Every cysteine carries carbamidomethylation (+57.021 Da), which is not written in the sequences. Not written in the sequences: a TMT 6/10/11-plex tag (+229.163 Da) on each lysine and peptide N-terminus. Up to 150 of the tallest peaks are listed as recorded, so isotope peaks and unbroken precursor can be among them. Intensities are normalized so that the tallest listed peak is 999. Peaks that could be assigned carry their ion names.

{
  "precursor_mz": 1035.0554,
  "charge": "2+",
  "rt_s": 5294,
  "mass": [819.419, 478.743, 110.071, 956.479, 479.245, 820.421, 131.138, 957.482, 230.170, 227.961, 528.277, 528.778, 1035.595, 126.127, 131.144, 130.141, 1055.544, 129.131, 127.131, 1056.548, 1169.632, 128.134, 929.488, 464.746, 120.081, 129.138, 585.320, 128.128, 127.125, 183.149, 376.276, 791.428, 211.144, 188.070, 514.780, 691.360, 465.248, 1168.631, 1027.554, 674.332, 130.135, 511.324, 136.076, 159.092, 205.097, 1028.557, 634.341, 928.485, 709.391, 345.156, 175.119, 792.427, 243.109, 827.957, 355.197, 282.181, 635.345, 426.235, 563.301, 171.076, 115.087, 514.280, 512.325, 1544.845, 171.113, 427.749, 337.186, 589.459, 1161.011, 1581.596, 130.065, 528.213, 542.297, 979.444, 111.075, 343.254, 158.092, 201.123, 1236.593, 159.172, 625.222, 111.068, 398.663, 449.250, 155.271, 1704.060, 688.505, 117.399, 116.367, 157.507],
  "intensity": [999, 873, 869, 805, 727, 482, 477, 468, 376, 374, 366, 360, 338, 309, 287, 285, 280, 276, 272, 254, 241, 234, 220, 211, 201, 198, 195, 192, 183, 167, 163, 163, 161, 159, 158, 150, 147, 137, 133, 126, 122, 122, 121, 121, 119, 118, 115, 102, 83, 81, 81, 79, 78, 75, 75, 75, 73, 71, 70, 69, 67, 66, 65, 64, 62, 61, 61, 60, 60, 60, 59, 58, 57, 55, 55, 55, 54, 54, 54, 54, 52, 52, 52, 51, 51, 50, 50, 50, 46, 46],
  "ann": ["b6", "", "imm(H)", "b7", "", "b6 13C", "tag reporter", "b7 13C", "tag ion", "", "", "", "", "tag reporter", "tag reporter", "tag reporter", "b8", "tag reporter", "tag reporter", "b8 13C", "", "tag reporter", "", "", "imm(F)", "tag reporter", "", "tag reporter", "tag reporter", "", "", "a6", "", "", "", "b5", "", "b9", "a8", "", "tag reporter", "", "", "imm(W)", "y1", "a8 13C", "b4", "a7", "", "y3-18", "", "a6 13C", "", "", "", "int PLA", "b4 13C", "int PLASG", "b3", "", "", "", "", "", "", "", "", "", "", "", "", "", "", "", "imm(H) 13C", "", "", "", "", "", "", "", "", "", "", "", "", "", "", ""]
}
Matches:
  GFEAGQHVIPLASGLGTW, probability 0.90
Precursor error: +0.9 ppm | Share of listed intensity explained: 56% | Bonds covered: 8 of 17 | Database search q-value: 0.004

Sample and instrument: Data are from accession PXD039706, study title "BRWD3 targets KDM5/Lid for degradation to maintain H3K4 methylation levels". The biological material was derived from Drosophila melanogaster. 18-24 h embryos lysed in NP40 buffer; anti-HA magnetic bead IP; methanol/chloroform precipitation, trypsin digestion, TMT10plex labelling, pooled; MudPIT (C18/SCX) nanoLC-MS/MS with data-dependent HCD on Orbitrap. The protease here was trypsin. Note that the data were acquired on Orbitrap Fusion with HCD fragmentation.